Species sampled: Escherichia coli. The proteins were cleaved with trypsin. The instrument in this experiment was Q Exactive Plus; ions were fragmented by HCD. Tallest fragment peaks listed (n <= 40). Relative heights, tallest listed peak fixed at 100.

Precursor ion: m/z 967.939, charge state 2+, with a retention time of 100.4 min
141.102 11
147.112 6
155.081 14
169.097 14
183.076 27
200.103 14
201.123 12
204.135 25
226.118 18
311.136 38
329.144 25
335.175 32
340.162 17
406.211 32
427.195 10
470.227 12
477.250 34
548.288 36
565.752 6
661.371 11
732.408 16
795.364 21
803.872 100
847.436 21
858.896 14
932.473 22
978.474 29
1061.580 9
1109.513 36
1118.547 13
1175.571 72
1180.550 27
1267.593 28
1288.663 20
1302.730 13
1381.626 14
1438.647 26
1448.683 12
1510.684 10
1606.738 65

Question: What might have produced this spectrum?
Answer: EAQPAGNSAMMDALAAAMGK 0.99

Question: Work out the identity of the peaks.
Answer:
147.112 y1
204.135 y2
335.175 y3
406.211 y4
477.250 y5
548.288 y6
661.371 y7
732.408 y8
847.436 y9
978.474 y10
1109.513 y11
1180.550 y12
1267.593 y13
1381.626 y14
1438.647 y15
1606.738 y17
803.872 y17^2
329.144 b3
795.364 y17-NH3^2
858.896 y18-H2O^2
183.076 b2-H2O
311.136 b3-H2O
141.102 int(PA-CO)
169.097 int(PA)
200.103 int(AQ)
226.118 int(QP)
340.162 int(PAGN)
427.195 int(PAGNS)
Likely also present: SITDAC[Carbamidomethyl]IGWEDTDALLR (2+), giving b2 201.123, y8 932.473, y9 1118.547, y10 1175.571, y12 1448.683